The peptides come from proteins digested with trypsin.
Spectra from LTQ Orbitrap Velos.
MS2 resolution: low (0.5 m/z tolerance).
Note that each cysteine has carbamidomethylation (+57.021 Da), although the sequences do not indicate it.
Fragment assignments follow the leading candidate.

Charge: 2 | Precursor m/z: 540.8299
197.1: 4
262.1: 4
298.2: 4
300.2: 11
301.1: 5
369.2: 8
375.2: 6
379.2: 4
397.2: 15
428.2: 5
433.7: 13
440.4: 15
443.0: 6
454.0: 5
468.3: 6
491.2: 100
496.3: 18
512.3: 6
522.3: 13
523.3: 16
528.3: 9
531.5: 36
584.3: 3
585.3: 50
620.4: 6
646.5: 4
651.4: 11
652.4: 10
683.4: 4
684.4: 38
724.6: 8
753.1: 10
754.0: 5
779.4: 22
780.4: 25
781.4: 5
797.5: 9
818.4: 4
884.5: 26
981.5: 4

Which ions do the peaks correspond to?
197.1,b2
369.2,a4
379.2,b4-18
397.2,b4
433.7,y8-18(2+)
443.0,y8(2+)
468.3,a5
491.2,y9(2+)
496.3,b5
528.3,y4
531.5,precursor-18(2+)
585.3,y5
684.4,y6
779.4,y7-18
780.4,y7-17
781.4,y7-17 isotope
797.5,y7
884.5,y8
981.5,y9

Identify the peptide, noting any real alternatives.
1. VPSLVGSFIR(+6): 0.99